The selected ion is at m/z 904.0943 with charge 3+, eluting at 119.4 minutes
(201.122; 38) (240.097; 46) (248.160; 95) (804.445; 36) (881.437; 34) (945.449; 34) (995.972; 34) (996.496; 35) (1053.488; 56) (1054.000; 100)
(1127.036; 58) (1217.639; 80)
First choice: LSEQFDTEDEEGLHYILQDTVTK (confidence 90%)
Modified residues: none
Elemental formula: C118H180N28O45
Error: -1.7 ppm
Intensity explained: 67%
Protein: Uncharacterized protein (CHLRE_01g004450v5, A0A2K3E4Y0)
Position in protein: 109-131
Protein's organism: Chlamydomonas reinhardtii
Observed mass: 2709.261 Da
Residues the ladder does not order: L1-S2, E3-Q4, E8-L13, H14-I16, L17-V21, T22-K23
What each peak is: 248.160 y2; 1217.639 y10; 1127.036 y19^2; 1053.488 y18^2; 201.122 b2; 804.445 y7; 945.449 y16^2; 995.972 y17^2

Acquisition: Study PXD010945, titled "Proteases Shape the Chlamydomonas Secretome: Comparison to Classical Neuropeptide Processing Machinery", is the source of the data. Species: Chlamydomonas reinhardtii. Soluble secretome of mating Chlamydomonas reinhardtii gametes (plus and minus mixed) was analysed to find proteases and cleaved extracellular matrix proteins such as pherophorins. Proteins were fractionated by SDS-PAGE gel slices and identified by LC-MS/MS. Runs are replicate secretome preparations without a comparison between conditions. Experimental condition: material: soluble secretome of mating gametes; extract: SDS-PAGE gel slice, tryptic digest. enzyme=trypsin. These spectra were measured on Orbitrap Fusion.